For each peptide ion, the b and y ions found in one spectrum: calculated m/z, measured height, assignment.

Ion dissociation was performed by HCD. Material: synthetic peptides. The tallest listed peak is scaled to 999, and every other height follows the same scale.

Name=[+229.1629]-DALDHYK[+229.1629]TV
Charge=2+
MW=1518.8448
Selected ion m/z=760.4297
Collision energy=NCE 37
ProductMz|RA|ion
110.071|70|immonium H
345.197|350|b1
416.234|240|b2
438.761|60|y5(2+)
529.318|220|b3
576.392|280|y3
644.345|999|b4
651.366|260|b7(2+)
701.890|80|b8(2+)
739.455|320|y4
781.404|350|b5
876.514|490|y5
944.468|170|b6
991.541|150|y6
1104.625|60|y7
1175.662|90|y8
END

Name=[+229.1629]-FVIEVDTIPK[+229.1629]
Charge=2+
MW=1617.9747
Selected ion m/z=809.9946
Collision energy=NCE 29
ProductMz|RA|ion
376.276|20|y1
377.239|170|b1
473.328|999|y2
476.307|240|b2
586.413|70|y3
589.391|190|b3
687.460|270|y4
718.434|230|b4
802.487|200|y5
817.502|170|b5
901.556|140|y6
932.529|300|b6
1030.598|140|y7
1033.577|170|b7
1143.682|140|y8
1146.661|280|b8
1242.751|90|y9
END

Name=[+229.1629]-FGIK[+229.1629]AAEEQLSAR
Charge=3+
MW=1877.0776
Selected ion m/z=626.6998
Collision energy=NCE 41
ProductMz|RA|ion
175.119|999|y1
246.156|150|y2
333.188|160|y3
377.239|360|b1
434.260|500|b2
446.272|160|y4
452.805|440|b4(2+)
488.323|420|b5(2+)
523.842|390|b6(2+)
547.344|290|b3
574.331|500|y5
588.363|849|b7(2+)
652.884|879|b8(2+)
666.378|240|y10(2+)
703.373|450|y6
716.914|859|b9(2+)
722.920|70|y11(2+)
751.430|460|y12(2+)
773.456|130|b10(2+)
816.972|80|b11(2+)
832.416|180|y7
903.453|350|y8
974.490|480|y9
1304.761|40|b8
1331.748|80|y10
END

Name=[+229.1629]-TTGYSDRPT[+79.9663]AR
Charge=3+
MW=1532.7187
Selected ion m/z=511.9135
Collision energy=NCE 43
ProductMz|RA|ion
175.119|999|y1
246.156|330|y2
331.218|190|b1
432.266|160|b2
489.287|979|b3
505.759|200|b7(2+)
554.285|70|b8(2+)
652.350|280|b4
739.382|80|b5
854.409|270|b6
END

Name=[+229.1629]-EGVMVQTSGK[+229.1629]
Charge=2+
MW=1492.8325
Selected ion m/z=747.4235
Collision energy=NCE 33
ProductMz|RA|ion
359.213|509|b1
376.276|170|y1
416.234|330|b2
433.297|290|y2
515.303|919|b3
520.329|410|y3
621.377|659|y4
646.343|999|b4
745.412|609|b5
749.435|819|y5
848.504|529|y6
873.470|460|b6
974.518|220|b7
979.544|799|y7
1061.550|150|b8
1078.613|70|y8
1118.571|70|b9
1135.634|629|y9
END

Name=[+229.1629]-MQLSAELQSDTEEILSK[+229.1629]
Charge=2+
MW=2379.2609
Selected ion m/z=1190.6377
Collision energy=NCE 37
ProductMz|RA|ion
361.211|599|b1
376.276|480|y1
463.308|639|y2
489.269|999|b2
576.392|500|y3
602.353|490|b3
689.385|490|b4
689.476|140|y4
760.422|370|b5
818.518|170|y5
889.465|919|b6
947.561|80|y6
1002.549|360|b7
1048.609|250|y7
1130.608|250|b8
1163.636|90|y8
1217.640|60|b9
1250.668|160|y9
1332.667|180|b10
1378.726|80|y10
1433.714|30|b11
1491.810|80|y11
1562.757|70|b12
1620.853|40|y12
1691.800|120|b13
1778.922|40|y14
1804.884|30|b14
1892.006|20|y15
1917.968|10|b15
END